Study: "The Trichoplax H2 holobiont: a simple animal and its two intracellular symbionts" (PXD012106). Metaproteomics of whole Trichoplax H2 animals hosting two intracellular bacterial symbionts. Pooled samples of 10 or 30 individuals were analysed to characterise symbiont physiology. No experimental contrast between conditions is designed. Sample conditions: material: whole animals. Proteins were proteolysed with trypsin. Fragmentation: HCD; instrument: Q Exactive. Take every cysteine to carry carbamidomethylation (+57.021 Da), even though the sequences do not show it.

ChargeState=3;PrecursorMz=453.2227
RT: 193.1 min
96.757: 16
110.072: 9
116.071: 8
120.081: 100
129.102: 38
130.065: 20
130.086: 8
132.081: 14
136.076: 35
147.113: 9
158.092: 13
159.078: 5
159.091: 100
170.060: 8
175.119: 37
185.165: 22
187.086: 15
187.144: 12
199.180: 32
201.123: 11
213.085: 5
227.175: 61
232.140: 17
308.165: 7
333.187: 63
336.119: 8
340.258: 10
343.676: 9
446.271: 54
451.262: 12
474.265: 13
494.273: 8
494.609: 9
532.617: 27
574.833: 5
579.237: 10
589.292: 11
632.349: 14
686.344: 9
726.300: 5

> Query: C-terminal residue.
R, that is, arginine.

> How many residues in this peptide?
Its length is 11 residues.

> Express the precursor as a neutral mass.
1356.646 Da, which is the difference m/z − 1.00728 multiplied by 3.

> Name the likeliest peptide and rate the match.
1) DKDGYFWITGR, firm

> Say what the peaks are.
120.081 F immonium
136.076 Y immonium
158.092 y1-NH3
159.078 int. TG
159.091 W immonium
175.119 y1
232.140 y2
308.165 y5-NH3++
333.187 y3
336.119 int. DGY
446.271 y4
579.237 b5
632.349 y5
726.300 b6

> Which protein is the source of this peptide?
Acetyl-coenzyme A synthetase (TRIADDRAFT_27464, B3S2N4, Trichoplax adhaerens), residues 536 to 546.